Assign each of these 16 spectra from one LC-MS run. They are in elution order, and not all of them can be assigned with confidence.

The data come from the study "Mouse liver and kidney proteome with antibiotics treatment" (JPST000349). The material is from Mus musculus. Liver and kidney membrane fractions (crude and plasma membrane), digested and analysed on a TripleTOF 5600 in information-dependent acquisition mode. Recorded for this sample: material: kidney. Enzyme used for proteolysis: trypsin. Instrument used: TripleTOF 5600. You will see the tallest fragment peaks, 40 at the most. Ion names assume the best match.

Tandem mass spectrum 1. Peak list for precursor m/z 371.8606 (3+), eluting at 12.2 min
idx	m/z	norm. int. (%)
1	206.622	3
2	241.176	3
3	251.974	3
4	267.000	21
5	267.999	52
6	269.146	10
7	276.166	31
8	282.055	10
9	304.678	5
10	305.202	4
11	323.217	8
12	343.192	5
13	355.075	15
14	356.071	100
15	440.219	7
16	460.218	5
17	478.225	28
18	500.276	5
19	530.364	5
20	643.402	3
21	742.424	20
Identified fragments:
y2	276.166
y4	478.225
b4	440.219
b5++	269.146
y4-H2O	460.218
Peptide: GERPPVSDTR
How sure: 0.90
PTMs: none
Elemental formula: C45H76N16O17
Explained intensity: 23%
Cleavages seen: 4 of 9
From protein: Villin-like protein (Vill, Q91YD6)
Precursor neutral mass: 1112.560 Da
Residues whose order the peaks leave open: G1-P4, S7-D8, T9-R10

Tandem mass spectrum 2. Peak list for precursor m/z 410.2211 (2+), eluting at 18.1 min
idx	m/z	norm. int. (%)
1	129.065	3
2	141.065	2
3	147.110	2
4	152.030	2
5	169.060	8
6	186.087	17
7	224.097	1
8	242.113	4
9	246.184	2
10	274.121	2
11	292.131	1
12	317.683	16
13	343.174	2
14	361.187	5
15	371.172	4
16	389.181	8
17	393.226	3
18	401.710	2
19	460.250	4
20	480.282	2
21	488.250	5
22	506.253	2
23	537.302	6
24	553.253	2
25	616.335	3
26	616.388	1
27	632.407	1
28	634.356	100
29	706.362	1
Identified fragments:
y2	246.184
y4	480.282
y5	537.302
y6	634.356
y6++	317.683
b2	186.087
b2-NH3	169.060
prec-NH3++	401.710
internal PGS	242.113
internal GSF-H2O	274.121
internal GSF	292.131
internal PGSF	389.181
internal PGSFV	488.250
Peptide: GQPGSFVK
How sure: 0.99
PTMs: none
Elemental formula: C37H58N10O11
Explained intensity: 81%
Cleavages seen: 4 of 7
From protein: Na(+)/H(+) exchange regulatory cofactor NHE-RF3 (Pdzk1, Q9JIL4)
Precursor neutral mass: 818.428 Da
Residues whose order the peaks leave open: G1-Q2, S5-F6, V7-K8

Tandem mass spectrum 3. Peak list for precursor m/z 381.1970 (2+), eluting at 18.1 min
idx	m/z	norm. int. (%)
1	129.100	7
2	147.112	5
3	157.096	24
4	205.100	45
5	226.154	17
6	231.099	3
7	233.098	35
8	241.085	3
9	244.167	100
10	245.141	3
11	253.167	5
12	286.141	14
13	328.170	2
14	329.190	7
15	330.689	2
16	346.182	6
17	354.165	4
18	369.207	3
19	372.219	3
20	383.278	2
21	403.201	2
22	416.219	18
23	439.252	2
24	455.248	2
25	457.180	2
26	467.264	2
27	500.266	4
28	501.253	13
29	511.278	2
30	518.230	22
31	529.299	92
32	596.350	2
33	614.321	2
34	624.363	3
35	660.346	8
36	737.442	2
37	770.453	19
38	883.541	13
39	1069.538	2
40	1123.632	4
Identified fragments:
y1	147.112
y2	244.167
y4	416.219
y5	529.299
y6	660.346
b2	233.098
b3	346.182
b4	403.201
b5	518.230
y2-H2O	226.154
y5-H2O	511.278
b3-H2O	328.170
a2	205.100
internal LGD	286.141
Peptide: TMLGDPK
How sure: 0.99
PTMs: none
Elemental formula: C32H56N8O11S
Explained intensity: 73%
Cleavages seen: 6 of 6
From protein: Glutathione hydrolase 1 proenzyme (Ggt1, Q60928)
Precursor neutral mass: 760.379 Da
Residues whose order the peaks leave open: none

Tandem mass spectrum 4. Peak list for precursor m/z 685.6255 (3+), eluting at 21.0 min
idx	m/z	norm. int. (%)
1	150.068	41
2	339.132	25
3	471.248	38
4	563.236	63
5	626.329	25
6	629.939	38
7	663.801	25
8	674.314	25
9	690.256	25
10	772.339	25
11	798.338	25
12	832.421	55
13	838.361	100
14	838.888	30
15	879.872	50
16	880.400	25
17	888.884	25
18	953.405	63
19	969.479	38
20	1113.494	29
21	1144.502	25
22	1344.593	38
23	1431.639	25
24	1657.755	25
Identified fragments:
b8	832.421
b9	969.479
b13	1344.593
b14	1431.639
b16++	838.361
b17++	888.884
b18++	953.405
b13-H2O++	663.801
b15-NH3++	772.339
b17-H2O++	879.872
Peptide: DRTLSTASHSSSNSEDTEM
How sure: 0.90
PTMs: none
Elemental formula: C78H127N25O38S
Explained intensity: 50%
Cleavages seen: 7 of 18
From protein: Na(+)/H(+) exchange regulatory cofactor NHE-RF3 (Pdzk1, Q9JIL4)
Precursor neutral mass: 2053.855 Da
Residues whose order the peaks leave open: D1-S8, S10-N13, E15-D16

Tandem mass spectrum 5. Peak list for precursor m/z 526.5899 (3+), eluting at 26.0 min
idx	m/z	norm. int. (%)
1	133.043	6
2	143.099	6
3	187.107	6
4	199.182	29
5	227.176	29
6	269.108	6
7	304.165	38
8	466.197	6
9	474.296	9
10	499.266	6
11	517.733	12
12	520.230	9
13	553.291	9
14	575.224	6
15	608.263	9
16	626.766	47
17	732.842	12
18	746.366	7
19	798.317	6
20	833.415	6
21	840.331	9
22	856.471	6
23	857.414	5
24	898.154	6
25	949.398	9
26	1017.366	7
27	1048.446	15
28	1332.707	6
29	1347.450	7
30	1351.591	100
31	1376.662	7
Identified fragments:
y2	304.165
y6	746.366
y8++	517.733
y10++	626.766
y11	1351.591
y12++	732.842
b2	227.176
a2	199.182
internal VS	187.107
imm(C(cam))	133.043
Peptide: LLVSMC(cam)QGNRDER
How sure: 0.99
PTMs: carbamidomethylation on C6
Elemental formula: C62H108N22O22S2
Explained intensity: 65%
Cleavages seen: 6 of 12
From protein: Annexin A7 (Anxa7, Q07076)
Precursor neutral mass: 1576.748 Da
Residues whose order the peaks leave open: S4-M5, C6-Q7, G8-D11, E12-R13

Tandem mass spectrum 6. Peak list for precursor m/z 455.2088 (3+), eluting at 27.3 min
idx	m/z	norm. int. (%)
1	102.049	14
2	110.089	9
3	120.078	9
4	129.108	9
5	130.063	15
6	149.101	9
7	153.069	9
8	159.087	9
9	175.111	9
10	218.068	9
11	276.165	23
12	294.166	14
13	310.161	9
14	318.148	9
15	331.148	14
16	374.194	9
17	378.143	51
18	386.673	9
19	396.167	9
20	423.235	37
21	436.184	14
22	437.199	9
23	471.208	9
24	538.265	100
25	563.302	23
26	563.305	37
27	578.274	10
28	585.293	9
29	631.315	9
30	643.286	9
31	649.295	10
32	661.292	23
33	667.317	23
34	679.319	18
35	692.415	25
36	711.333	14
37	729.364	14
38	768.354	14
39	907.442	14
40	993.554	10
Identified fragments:
y2	276.165
y3	423.235
y4	538.265
y5	667.317
y6	768.354
y5-H2O	649.295
b3-H2O	378.143
Peptide: EEHLSTEDFTR
How sure: 0.99
PTMs: none
Elemental formula: C57H86N16O23
Explained intensity: 38%
Cleavages seen: 5 of 10
From protein: Villin-1 (Vil1, Q62468)
Precursor neutral mass: 1362.605 Da
Residues whose order the peaks leave open: E1-S5, T10-R11

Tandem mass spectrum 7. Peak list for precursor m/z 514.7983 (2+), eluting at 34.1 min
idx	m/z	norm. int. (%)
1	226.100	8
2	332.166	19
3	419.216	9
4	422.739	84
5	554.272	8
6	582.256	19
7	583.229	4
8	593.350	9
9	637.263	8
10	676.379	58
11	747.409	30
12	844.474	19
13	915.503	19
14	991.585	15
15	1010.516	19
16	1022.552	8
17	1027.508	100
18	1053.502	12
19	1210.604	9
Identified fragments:
y6	676.379
y7	747.409
y8	844.474
y8++	422.739
y9	915.503
Peptide: LAPAYPAGLR
How sure: 0.90
PTMs: none
Elemental formula: C48H77N13O12
Explained intensity: 46%
Cleavages seen: 4 of 9
From protein: Exocyst complex component 3-like 2 (Exoc3l2, D3YUP5)
Precursor neutral mass: 1027.582 Da
Residues whose order the peaks leave open: Y5-R10

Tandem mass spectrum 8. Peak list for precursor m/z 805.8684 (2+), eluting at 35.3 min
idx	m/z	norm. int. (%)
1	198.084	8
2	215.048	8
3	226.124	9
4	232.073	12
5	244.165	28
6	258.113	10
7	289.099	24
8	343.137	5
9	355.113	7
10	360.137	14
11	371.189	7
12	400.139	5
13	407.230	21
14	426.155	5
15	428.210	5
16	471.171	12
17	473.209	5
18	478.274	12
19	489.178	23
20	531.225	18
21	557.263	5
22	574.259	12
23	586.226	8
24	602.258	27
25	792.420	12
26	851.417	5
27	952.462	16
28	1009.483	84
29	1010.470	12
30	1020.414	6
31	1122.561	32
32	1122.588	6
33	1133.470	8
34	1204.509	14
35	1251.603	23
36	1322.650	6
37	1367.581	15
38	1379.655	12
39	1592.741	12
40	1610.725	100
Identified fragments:
y2	244.165
y3	407.230
y4	478.274
y7	792.420
y8	952.462
y9	1009.483
y10	1122.561
y11	1251.603
y12	1322.650
y13	1379.655
b2	232.073
b3	289.099
b4	360.137
b5	489.178
b6	602.258
b11	1133.470
b12	1204.509
b13	1367.581
b5-H2O	471.171
prec	1610.725
Peptide: AC(cam)GAEIGC(cam)SNIAYPK
How sure: 0.99
PTMs: carbamidomethylation on C2 and carbamidomethylation on C8
Elemental formula: C67H107N19O23S2
Explained intensity: 75%
Cleavages seen: 10 of 14
From protein: Sodium/mannose cotransporter SLC5A10 (Slc5a10, Q5SWY8)
Precursor neutral mass: 1609.722 Da
Residues whose order the peaks leave open: A1-C2, S9-I11, P14-K15

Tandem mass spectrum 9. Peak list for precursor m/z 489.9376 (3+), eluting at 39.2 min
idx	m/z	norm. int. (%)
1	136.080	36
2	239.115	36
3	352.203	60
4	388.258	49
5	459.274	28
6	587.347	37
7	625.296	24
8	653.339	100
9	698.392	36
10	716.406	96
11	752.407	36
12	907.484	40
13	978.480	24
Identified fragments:
y4	388.258
y6	587.347
y7	716.406
b2	239.115
b3	352.203
b6	653.339
b7	752.407
y7-H2O	698.392
Peptide: THLPGFVEQAGALK
How sure: 0.90
PTMs: none
Elemental formula: C67H106N18O19
Explained intensity: 75%
Cleavages seen: 6 of 13
From protein: Peroxiredoxin-5, mitochondrial (Prdx5, P99029)
Precursor neutral mass: 1466.791 Da
Residues whose order the peaks leave open: T1-H2, P4-F6, Q9-A10, G11-K14

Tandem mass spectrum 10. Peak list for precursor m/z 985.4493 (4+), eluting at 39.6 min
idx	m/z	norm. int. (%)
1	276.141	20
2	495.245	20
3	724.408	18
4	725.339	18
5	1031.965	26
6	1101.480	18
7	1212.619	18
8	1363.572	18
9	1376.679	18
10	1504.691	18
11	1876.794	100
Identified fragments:
y16	1876.794
b6	724.408
b13	1376.679
b21++	1031.965
b4-NH3	495.245
Peptide: FQVHVINEGHGSAAAVGDSADPPHYEETSFGDEAQNR
How sure: 0.60
Other possibilities: none of these (prob. 0.40)
Precursor neutral mass: 3937.768 Da

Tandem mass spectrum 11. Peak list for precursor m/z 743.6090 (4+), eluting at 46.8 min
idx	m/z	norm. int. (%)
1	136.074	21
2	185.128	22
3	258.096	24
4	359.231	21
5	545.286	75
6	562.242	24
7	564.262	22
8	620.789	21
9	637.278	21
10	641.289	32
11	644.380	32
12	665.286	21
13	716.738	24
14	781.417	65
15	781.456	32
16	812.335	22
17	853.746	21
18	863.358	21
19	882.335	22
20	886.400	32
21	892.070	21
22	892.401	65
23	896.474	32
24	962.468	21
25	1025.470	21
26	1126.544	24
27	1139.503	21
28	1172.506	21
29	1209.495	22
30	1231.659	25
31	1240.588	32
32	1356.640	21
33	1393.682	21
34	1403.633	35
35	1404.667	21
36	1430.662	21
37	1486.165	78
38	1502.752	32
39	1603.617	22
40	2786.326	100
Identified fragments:
y6	644.380
y7	781.417
y8	896.474
y10	1126.544
y11	1240.588
y11++	620.789
y12	1403.633
y13	1502.752
y24+++	892.070
b2	185.128
b9	962.468
imm(Y)	136.074
y24+++ iso1	892.401
Peptide: IAIDAGFHHFDSASVYNTEDHVGEAIR
How sure: 0.90
PTMs: none
Elemental formula: C131H191N37O43
Explained intensity: 34%
Cleavages seen: 10 of 26
From protein: Aldo-keto reductase family 1 member C21 (Akr1c21, Q91WR5)
Precursor neutral mass: 2970.407 Da
Residues whose order the peaks leave open: I1-A2, D4-H9, F10-S14, T18-E19, V22-R27

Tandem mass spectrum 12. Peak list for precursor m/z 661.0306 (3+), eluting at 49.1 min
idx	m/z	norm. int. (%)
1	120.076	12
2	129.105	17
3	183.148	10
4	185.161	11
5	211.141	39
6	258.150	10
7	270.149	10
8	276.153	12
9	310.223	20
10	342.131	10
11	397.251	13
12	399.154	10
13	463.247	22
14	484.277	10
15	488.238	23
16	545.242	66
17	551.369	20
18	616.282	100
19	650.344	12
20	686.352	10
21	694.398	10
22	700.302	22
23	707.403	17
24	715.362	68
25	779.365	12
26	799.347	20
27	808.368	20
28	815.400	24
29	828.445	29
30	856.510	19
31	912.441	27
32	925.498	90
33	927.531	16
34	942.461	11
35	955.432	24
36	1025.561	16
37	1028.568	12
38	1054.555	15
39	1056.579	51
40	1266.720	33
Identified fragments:
y2	276.153
y4	488.238
y6	616.282
y7	715.362
y8	828.445
y9	925.498
y9++	463.247
y10	1054.555
b8	856.510
b9	927.531
b10	1056.579
b12	1266.720
internal PDE	342.131
internal GPDE	399.154
internal PIVSS	484.277
Peptide: KIPIVSSMAEPLVAGPDEK
How sure: 0.90
PTMs: none
Elemental formula: C88H149N21O28S
Explained intensity: 52%
Cleavages seen: 8 of 18
From protein: Na(+)/H(+) exchange regulatory cofactor NHE-RF3 (Pdzk1, Q9JIL4)
Precursor neutral mass: 1980.070 Da
Residues whose order the peaks leave open: K1-M8, A14-G15, P16-D17, E18-K19

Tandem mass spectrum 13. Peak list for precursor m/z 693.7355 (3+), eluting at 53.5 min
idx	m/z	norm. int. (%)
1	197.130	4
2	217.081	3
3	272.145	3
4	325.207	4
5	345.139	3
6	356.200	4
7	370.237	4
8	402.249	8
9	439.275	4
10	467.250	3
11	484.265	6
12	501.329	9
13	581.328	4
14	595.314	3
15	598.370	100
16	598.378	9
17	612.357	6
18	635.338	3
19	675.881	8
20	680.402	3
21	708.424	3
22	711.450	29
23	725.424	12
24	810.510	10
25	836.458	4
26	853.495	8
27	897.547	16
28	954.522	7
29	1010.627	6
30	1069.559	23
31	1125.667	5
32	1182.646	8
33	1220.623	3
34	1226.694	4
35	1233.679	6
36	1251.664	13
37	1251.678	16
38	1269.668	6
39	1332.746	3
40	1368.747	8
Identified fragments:
y3	402.249
y5	598.370
y6	711.450
y7	810.510
y8	897.547
y9	1010.627
y10	1125.667
y11	1226.694
b5	612.357
b6	725.424
b7	853.495
b8	954.522
b9	1069.559
b10	1182.646
b11	1269.668
b11++	635.338
b12	1368.747
b5-NH3	595.314
b7-NH3	836.458
b11-H2O	1251.664
b12-H2O++	675.881
internal TD	217.081
internal QTD	345.139
Peptide: KLQNQLQTDLSVIPVINR
How sure: 0.99
PTMs: none
Elemental formula: C91H159N27O28
Explained intensity: 77%
Cleavages seen: 10 of 17
From protein: Aminopeptidase N (Anpep, P97449)
Precursor neutral mass: 2078.185 Da
Residues whose order the peaks leave open: K1-Q5, P14-V15, I16-R18

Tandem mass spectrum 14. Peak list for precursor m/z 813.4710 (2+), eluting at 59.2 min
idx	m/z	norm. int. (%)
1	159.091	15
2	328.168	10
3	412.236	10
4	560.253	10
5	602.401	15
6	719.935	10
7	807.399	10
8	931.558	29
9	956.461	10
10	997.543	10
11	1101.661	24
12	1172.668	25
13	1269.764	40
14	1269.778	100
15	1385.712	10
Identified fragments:
y5	602.401
y8	931.558
y10	1101.661
y12	1269.764
imm(W)	159.091
Peptide: LGWPAGITLDLVSKR
How sure: 0.90
PTMs: none
Elemental formula: C75H124N20O20
Explained intensity: 38%
Cleavages seen: 4 of 14
From protein: Low-density lipoprotein receptor-related protein 2 (Lrp2, A2ARV4)
Precursor neutral mass: 1624.927 Da
Residues whose order the peaks leave open: L1-W3, P4-A5, G6-I7, T8-D10, L11-R15

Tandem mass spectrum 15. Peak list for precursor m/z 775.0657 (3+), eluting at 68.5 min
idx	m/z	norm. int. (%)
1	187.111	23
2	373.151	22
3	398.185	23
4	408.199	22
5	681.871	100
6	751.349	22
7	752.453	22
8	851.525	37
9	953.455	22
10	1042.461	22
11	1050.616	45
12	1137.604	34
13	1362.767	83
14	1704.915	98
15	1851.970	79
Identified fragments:
y6	752.453
y7	851.525
y10	1050.616
y13	1362.767
y13++	681.871
y17	1704.915
y18	1851.970
b3	373.151
Peptide: DAWVFGGIDPQSGAAVVHEIVR
How sure: 0.90
PTMs: none
Elemental formula: C105H159N29O31
Explained intensity: 74%
Cleavages seen: 7 of 21
From protein: Glutamate carboxypeptidase 2 (Folh1, O35409)
Precursor neutral mass: 2322.175 Da
Residues whose order the peaks leave open: D1-W3, G6-D9, P10-S12, G13-A15, V17-R22

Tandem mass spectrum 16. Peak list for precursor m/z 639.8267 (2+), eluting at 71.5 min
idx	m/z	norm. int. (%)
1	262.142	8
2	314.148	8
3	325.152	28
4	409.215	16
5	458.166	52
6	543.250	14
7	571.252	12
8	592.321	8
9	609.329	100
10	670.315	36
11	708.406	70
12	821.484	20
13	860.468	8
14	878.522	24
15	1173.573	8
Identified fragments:
y3	409.215
y5	609.329
y6	708.406
y7	821.484
b5	458.166
b6	571.252
b7	670.315
Peptide: (pyro)-QTGMGLVSIFSR
How sure: 0.90
PTMs: cyclisation to pyroglutamate on the N-terminus
Elemental formula: C56H91N15O17S
Explained intensity: 74%
Cleavages seen: 4 of 11
From protein: Solute carrier family 22 member 13 (Slc22a13, Q6A4L0)
Precursor neutral mass: 1277.639 Da
Residues whose order the peaks leave open: Q1-G5, S8-I9, F10-R12